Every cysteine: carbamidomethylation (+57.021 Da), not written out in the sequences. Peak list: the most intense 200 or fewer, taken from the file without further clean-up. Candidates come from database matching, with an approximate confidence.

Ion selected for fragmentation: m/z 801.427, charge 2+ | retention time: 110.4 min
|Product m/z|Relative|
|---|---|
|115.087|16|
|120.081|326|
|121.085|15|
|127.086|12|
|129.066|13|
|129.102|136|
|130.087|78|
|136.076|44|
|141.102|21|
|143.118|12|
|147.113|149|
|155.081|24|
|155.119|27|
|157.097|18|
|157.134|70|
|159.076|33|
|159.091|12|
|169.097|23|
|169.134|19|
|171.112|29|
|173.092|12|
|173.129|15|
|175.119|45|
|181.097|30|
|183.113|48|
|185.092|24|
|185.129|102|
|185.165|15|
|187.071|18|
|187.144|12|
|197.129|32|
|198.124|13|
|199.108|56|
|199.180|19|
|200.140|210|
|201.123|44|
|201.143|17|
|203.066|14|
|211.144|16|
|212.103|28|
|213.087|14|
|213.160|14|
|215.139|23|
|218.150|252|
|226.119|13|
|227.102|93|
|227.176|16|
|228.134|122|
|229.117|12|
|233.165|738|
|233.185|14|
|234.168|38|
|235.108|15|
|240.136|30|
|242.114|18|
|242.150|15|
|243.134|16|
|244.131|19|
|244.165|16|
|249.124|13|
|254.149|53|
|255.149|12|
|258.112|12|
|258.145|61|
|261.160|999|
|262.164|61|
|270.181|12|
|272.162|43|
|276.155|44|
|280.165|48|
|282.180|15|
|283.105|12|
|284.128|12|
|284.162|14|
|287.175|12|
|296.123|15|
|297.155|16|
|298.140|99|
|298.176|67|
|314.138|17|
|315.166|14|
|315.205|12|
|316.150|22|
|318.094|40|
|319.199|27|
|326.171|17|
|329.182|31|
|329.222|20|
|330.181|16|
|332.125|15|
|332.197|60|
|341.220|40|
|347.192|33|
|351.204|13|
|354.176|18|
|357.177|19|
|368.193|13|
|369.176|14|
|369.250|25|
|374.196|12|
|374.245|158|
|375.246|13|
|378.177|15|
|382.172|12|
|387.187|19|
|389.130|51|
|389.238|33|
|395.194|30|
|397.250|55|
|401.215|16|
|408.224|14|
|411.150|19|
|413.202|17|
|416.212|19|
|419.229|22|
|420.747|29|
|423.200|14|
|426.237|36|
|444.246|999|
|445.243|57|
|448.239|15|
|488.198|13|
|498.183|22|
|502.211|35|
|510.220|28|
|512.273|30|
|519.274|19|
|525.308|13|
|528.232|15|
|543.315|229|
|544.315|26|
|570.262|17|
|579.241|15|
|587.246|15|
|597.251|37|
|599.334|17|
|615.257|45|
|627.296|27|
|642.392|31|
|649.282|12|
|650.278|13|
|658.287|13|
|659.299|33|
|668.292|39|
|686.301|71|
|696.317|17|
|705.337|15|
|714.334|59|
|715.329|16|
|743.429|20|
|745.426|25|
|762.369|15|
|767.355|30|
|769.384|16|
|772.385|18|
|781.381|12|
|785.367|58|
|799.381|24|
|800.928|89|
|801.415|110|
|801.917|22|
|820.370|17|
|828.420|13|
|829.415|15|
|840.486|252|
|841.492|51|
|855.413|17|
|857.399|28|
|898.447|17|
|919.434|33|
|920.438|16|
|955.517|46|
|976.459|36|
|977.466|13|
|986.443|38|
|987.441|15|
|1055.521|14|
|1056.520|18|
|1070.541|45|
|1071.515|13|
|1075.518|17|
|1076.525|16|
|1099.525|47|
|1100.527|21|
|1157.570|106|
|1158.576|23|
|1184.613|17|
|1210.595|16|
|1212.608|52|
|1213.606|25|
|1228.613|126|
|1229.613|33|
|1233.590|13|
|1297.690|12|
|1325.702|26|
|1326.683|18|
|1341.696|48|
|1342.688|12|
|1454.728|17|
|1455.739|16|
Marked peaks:
- 147.113: y1 +K
- 218.150: y2 +A
- 347.192: y3 +E
- 444.246: y4 +P
- 543.315: y5 +V
- 642.392: y6 +V
- 743.429: y7 +T
- 840.486: y8 +P
- 420.747: y8²⁺
- 955.517: y9 +D
- 1070.541: y10 +D
- 1157.570: y11 +S
- 1228.613: y12 +A
- 1341.696: y13 +I
- 261.160: b2 +IF
- 374.245: b3 +I
- 762.369: b7
- 129.102: y1-H2O
- 130.087: y1-NH3
- 200.140: y2-H2O
- 201.123: y2-NH3
- 329.182: y3-H2O
- 426.237: y4-H2O
- 525.308: y5-H2O
- 1210.595: y12-H2O
- 233.165: a2
- 157.134: IA-CO internal
- 159.076: AS internal
- 169.134: VP-CO internal
- 171.112: PT-CO internal
- 181.097: PT-H2O internal
- 185.092: DP-CO internal
- 185.129: IA internal
- 197.129: VP internal
- 199.108: PT internal
- 203.066: SD internal
- 213.087: DP internal
- 227.102: PE internal
- 254.149: IAS-H2O internal
- 272.162: IAS internal
- 280.165: PTV-H2O internal
- 296.123: DPT-H2O internal
- 298.140: PEA internal
- 298.176: PTV internal
- 314.138: DPT internal
- 318.094: SDD internal
- 326.171: VPE internal
- 332.197: FIA internal
- 387.187: IASD internal
- 389.130: ASDD internal
- 413.202: DPTV internal
- 419.229: FIAS internal
- 120.081: immonium F
- 121.085: immonium F 13C
- 201.143: y2-H2O 13C
- 234.168: a2 13C
- 262.164: b2 13C
- 375.246: b3 13C
- 544.315: y5 13C
- 841.492: y8 13C
- 1158.576: y11 13C
- 1229.613: y12 13C
- 1342.688: y13 13C
Match: IFIASDDPTVVPEAK (confident)
Theoretical neutral mass: 1600.8348 Da; Intensity explained: 67%; Bond coverage: 13 of 14; Taxon: Caenorhabditis elegans; Order taken from the database: I1-F2

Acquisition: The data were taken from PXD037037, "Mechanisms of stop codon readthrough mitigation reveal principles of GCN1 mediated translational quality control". Species in the dataset: Caenorhabditis elegans and Homo sapiens. The digesting enzyme was trypsin. Measured on Q Exactive HF (HCD).